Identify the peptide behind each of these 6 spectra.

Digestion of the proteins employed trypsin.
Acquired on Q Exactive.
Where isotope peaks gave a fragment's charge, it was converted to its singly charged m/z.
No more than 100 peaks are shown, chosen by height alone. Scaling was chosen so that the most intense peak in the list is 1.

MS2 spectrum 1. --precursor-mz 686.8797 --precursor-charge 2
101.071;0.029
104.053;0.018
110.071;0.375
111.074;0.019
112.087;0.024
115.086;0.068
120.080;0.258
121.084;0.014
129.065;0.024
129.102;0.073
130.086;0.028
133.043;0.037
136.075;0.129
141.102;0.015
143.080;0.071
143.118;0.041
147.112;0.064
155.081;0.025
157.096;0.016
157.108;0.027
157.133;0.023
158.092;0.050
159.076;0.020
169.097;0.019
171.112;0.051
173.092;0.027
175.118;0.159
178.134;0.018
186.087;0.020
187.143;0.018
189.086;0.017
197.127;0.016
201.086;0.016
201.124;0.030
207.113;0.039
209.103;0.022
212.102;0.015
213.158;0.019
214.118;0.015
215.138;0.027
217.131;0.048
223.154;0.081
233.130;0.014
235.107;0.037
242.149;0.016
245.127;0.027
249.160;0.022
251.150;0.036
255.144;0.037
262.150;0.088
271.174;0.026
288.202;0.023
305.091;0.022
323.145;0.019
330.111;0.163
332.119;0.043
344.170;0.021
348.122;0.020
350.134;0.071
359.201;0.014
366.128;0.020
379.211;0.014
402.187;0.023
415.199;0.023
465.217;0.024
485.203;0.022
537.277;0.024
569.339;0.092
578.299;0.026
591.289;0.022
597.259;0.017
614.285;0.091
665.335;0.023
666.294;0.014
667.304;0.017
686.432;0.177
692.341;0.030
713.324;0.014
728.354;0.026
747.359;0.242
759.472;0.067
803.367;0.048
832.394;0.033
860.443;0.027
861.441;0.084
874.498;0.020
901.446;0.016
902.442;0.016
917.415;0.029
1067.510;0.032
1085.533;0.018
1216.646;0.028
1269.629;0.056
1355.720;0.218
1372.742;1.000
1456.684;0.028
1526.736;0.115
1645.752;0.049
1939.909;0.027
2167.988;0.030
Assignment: RNVEDLSSIALR [probable]
Mods: none; Bond coverage: 6 of 11
Labelled peaks:
y1	175.118
y2	288.202
y7	759.472
y8	874.498
y11	1216.646
b5	614.285
b8	901.446
y1-H2O	157.108
y1-NH3	158.092
y2-NH3	271.174
b5-NH3	597.259
precursor	1372.742
imm(R-NH3)	112.087
b8 isotope	902.442

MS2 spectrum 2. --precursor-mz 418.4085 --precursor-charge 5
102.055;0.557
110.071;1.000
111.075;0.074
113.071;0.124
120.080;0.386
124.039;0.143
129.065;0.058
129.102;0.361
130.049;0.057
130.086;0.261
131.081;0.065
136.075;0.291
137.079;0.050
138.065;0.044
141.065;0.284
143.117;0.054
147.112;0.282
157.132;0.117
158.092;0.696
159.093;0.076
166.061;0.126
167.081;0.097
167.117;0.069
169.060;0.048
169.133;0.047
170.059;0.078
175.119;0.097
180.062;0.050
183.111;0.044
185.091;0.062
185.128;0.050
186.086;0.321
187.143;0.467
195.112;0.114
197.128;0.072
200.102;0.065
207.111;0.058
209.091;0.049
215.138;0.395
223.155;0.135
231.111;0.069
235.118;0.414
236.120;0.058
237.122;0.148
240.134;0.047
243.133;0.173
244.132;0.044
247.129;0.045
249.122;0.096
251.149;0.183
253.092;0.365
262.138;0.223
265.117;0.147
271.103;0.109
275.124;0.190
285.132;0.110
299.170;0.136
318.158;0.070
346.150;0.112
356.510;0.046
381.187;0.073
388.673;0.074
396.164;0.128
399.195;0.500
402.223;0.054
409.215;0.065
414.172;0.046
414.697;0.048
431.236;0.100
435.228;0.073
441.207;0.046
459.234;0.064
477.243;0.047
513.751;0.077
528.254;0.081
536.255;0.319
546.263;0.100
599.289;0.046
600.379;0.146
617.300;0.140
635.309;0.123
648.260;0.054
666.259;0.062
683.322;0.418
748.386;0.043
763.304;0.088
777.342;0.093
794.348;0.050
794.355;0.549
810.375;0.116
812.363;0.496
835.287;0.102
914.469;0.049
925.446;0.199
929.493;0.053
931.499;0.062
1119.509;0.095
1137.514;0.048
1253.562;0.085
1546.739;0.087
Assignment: NALEPHISAETLEFHHDK [secure]
Mods: none; Bond coverage: 10 of 17
Labelled peaks:
y1	147.112
y2	262.138
y3	399.195
y3 2+	200.102
y4	536.255
y5	683.322
y6	812.363
y7	925.446
y8 2+	513.751
b2	186.086
b3	299.170
y1-H2O	129.102
y1-NH3	130.086
y3-H2O	381.187
y6-H2O	794.355
b2-NH3	169.060
a2	158.092
int AL-CO	157.132
int AL	185.128
int TL-CO	187.143
int TL-H2O	197.128
int TL	215.138
int HI-CO	223.155
int PH	235.118
int LE	243.133
int HH-CO	247.129
int HI	251.149
int HD	253.092
int HH	275.124
int FH	285.132
int EFH-H2O	396.164
int HISA	409.215
int EFH	414.172
int LEPH	477.243
int PHISAE	635.309
imm(E)	102.055
imm(H)	110.071
imm(F)	120.080
imm(H) isotope	111.075
a2 isotope	159.093
int PH isotope	236.120

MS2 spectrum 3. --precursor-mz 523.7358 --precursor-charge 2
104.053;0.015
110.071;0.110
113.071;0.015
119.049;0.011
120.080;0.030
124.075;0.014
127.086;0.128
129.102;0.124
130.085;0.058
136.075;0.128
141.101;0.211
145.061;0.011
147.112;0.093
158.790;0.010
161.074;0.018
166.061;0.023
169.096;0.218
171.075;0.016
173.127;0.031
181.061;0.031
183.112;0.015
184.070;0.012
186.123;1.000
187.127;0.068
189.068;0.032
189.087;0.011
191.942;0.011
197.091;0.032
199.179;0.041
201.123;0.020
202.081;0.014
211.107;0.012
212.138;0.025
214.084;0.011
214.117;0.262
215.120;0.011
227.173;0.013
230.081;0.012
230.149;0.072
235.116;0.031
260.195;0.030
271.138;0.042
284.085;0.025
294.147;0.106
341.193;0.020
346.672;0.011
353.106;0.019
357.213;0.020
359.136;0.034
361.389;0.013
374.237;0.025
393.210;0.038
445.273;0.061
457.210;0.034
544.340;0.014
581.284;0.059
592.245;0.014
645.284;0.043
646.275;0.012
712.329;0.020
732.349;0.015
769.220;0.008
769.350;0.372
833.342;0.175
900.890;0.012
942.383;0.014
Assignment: NVGMSTYM(ox)K [secure]
Mods: oxidation on M8; Bond coverage: 6 of 8
Labelled peaks:
y1	147.112
y2	294.147
y3	457.210
y5	645.284
y7	833.342
b2	214.117
b3	271.138
y1-H2O	129.102
y1-NH3	130.085
y2-CH4SO	230.149
y3-CH4SO	393.210
y5-CH4SO	581.284
y6-CH4SO	712.329
y7-CH4SO	769.350
b2-NH3	197.091
a2	186.123
int GM-CO	161.074
int ST-H2O	171.075
int GM	189.068
int ST	189.087
imm(M)	104.053
imm(Y)	136.075
a2 isotope	187.127
b2 isotope	215.120

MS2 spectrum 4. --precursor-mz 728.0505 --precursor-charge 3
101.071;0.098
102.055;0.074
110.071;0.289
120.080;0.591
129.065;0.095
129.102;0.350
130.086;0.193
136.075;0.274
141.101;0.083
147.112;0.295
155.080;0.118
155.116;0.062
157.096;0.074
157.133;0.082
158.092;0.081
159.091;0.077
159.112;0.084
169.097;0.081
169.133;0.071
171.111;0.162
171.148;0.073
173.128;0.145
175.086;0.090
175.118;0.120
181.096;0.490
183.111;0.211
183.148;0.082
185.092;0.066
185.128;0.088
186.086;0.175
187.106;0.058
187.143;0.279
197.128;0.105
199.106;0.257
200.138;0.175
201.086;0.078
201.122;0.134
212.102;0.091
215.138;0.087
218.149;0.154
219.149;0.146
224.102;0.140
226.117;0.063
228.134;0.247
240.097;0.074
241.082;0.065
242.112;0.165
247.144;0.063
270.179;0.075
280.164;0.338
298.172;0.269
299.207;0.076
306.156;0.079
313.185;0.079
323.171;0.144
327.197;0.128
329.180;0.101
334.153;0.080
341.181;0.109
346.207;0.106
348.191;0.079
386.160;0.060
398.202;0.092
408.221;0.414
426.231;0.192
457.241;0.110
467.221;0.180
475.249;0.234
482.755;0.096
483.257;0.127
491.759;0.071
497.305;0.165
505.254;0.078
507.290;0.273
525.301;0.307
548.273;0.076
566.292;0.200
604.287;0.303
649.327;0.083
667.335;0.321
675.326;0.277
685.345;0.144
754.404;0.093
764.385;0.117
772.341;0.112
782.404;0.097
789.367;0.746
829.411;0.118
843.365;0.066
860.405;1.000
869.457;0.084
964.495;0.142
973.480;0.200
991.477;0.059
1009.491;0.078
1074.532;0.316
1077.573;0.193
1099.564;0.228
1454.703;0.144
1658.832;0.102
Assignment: AGVPTVPGSVGSVTLANAEEQAK [secure]
Mods: none; Bond coverage: 14 of 22
Labelled peaks:
y1	147.112
y2	218.149
y3	346.207
y4	475.249
y5	604.287
y6	675.326
y7	789.367
y8	860.405
y9	973.480
y10	1074.532
y17 2+	829.411
b2	129.065
b3	228.134
b5	426.231
b6	525.301
y1-H2O	129.102
y1-NH3	130.086
y2-NH3	201.122
y3-NH3	329.180
y4-H2O	457.241
y7-NH3	772.341
y8-NH3	843.365
b5-H2O	408.221
b6-H2O	507.290
a2	101.071
a3	200.138
a6	497.305
int PGS-H2O	224.102
int PGS	242.112
int VPT-H2O	280.164
int VPT	298.172
int VPGS	341.181
int PGSVG	398.202
imm(E)	102.055

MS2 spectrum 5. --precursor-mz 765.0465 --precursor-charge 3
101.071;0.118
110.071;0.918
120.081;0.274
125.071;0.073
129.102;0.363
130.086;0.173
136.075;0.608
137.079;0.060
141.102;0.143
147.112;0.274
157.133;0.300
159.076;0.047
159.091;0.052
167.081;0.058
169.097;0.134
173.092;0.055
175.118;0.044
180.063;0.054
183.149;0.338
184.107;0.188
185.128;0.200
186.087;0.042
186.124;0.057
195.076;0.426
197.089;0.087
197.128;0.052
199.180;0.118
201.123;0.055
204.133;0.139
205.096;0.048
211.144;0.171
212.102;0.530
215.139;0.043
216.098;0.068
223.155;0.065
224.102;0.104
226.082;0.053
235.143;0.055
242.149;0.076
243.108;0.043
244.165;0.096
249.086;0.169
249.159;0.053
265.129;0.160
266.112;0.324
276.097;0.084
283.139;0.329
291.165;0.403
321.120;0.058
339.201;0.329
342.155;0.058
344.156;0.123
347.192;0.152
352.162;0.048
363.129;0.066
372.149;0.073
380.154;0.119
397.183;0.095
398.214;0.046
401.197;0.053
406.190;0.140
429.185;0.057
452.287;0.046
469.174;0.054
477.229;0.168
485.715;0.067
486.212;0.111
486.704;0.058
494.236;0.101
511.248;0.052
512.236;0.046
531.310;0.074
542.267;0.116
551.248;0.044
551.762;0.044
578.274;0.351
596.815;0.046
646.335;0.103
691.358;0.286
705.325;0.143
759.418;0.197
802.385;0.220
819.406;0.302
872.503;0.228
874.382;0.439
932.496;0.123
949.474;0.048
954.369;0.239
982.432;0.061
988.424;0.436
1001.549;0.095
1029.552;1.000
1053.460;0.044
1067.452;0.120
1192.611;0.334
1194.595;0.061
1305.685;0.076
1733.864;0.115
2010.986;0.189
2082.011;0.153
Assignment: NPANYSGFHLYPIQLTADSGK [secure]
Mods: none; Bond coverage: 16 of 20
Labelled peaks:
y1	147.112
y2	204.133
y3	291.165
y4	406.190
y5	477.229
y6	578.274
y7	691.358
y8	819.406
y9	932.496
y10	1029.552
y11	1192.611
y11 2+	596.815
y12	1305.685
y16	1733.864
y18	2010.986
y19	2082.011
b2	212.102
b3	283.139
b4	397.183
b9	988.424
b10 2+	551.248
y1-H2O	129.102
y1-NH3	130.086
y2-H2O	186.124
y8-NH3	802.385
b2-NH3	195.076
b3-H2O	265.129
b3-NH3	266.112
b4-NH3	380.154
b9-H2O 2+	485.715
a2	184.107
int PA-CO	141.102
int PA	169.097
int TA	173.092
int PI-CO	183.149
int AN	186.087
int LT-H2O	197.128
int GF	205.096
int PI	211.144
int LT	215.139
int IQ	242.149
int PIQ	339.201
int GFH	342.155
int FHL	398.214
int SGFH	429.185
int PIQL	452.287
imm(Q)	101.071
imm(H)	110.071
imm(F)	120.081
imm(Y)	136.075
imm(Y) isotope	137.079

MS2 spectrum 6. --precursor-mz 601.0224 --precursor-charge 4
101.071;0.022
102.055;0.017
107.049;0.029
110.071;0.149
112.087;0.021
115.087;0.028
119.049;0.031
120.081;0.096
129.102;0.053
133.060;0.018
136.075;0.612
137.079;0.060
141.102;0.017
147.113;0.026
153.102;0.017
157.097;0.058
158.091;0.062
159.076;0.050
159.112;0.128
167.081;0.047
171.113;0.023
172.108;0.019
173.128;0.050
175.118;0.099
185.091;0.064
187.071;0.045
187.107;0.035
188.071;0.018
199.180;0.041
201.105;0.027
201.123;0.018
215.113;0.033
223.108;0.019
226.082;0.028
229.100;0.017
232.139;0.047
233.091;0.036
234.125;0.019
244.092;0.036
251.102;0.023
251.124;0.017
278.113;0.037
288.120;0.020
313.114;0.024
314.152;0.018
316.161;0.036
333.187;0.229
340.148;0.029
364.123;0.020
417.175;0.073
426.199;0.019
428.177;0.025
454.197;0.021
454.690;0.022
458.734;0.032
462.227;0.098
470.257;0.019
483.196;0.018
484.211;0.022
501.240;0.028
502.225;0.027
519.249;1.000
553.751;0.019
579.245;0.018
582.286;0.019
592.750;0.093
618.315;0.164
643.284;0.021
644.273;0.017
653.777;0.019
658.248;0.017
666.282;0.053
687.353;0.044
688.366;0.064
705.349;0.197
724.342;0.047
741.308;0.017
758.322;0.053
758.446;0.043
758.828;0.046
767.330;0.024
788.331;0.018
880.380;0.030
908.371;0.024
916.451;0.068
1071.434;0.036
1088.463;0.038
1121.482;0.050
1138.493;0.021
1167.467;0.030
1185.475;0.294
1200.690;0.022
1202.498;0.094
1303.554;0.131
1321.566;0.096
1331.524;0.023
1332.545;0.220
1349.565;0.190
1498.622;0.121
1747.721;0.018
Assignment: QDHFM(ox)LHYNFPSYSVGETGR [secure]
Mods: oxidation on M5; Bond coverage: 13 of 19
Labelled peaks:
y1	175.118
y2	232.139
y3	333.187
y4	462.227
y5	519.249
y6	618.315
y7	705.349
b2	244.092
b6	788.331
b8	1088.463
b9	1202.498
b10	1349.565
b12 2+	767.330
y1-NH3	158.091
y2-NH3	215.113
y3-NH3	316.161
y4-NH3 2+	223.108
y5-H2O	501.240
y5-NH3	502.225
y5-H2O 2+	251.124
y8-NH3 2+	426.199
b2-H2O	226.082
b3-NH3	364.123
b6-CH4SO	724.342
b7-NH3	908.371
b7-H2O 2+	454.197
b7-NH3 2+	454.690
b8-NH3	1071.434
b9-CH4SO	1138.493
b9-NH3	1185.475
b9-H2O 2+	592.750
b10-NH3	1332.545
b10-H2O 2+	666.282
b12-H2O 2+	758.322
a1	101.071
a10	1321.566
int VG-CO	129.102
int VG	157.097
int TG	159.076
int SV-CO	159.112
int PS-H2O	167.081
int PS	185.091
int GE	187.071
int SV	187.107
int SY-H2O	233.091
int SY	251.102
int YN	278.113
int GET	288.120
imm(E)	102.055
imm(H)	110.071
imm(R-NH3)	112.087
imm(F)	120.081
imm(Y)	136.075
imm(Y) isotope	137.079
b12-H2O 2+ isotope	758.828